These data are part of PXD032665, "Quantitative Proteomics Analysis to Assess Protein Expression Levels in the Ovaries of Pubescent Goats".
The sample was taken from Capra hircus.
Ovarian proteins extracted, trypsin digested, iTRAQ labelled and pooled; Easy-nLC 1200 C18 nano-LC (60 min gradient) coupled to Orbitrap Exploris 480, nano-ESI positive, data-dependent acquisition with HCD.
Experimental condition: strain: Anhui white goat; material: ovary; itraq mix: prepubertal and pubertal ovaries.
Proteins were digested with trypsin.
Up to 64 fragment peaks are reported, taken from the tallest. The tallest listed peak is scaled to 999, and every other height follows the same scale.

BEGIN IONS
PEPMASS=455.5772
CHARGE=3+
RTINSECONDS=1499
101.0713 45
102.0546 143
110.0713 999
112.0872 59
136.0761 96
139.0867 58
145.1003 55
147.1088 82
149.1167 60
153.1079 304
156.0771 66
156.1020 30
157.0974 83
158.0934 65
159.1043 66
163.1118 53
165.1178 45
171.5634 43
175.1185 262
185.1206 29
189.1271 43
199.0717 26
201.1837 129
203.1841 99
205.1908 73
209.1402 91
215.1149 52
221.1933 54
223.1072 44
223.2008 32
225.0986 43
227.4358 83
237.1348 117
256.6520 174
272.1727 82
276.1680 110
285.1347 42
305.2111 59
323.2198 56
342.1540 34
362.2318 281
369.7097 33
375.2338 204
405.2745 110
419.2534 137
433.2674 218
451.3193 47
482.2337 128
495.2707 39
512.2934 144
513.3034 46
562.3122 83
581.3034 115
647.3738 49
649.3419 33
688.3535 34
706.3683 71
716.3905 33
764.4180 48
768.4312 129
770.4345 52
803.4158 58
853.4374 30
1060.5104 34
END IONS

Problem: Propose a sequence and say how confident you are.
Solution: [+304.2054]-GAESGFHVTR, probability 99%

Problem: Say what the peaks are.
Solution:
m/z 175.1185: y1
m/z 276.1680: y2
m/z 375.2338: y3
m/z 512.2934: y4
m/z 256.6520: y4^2+
m/z 716.3905: y6
m/z 803.4158: y7
m/z 362.2318: b1
m/z 433.2674: b2
m/z 562.3122: b3
m/z 649.3419: b4
m/z 706.3683: b5
m/z 853.4374: b6
m/z 158.0934: y1-17
m/z 495.2707: y4-17
m/z 688.3535: b5-18
m/z 405.2745: a2
m/z 209.1402: int HV-28
m/z 237.1348: int HV
m/z 285.1347: int FH
m/z 342.1540: int GFH
m/z 102.0546: immonium E
m/z 110.0713: immonium H
m/z 112.0872: immonium R-17
m/z 305.2111: tag ion

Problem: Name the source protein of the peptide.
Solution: Cadherin domain-containing protein (A0A8C2PIW2), residues 640 to 649 (other genes whose proteins hold it: 1).

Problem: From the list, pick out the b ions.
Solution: b1, b2, b3, b4, b5 and b6.

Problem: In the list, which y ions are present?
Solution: y1, y2, y3, y4, y6 and y7.

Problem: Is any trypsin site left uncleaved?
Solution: None.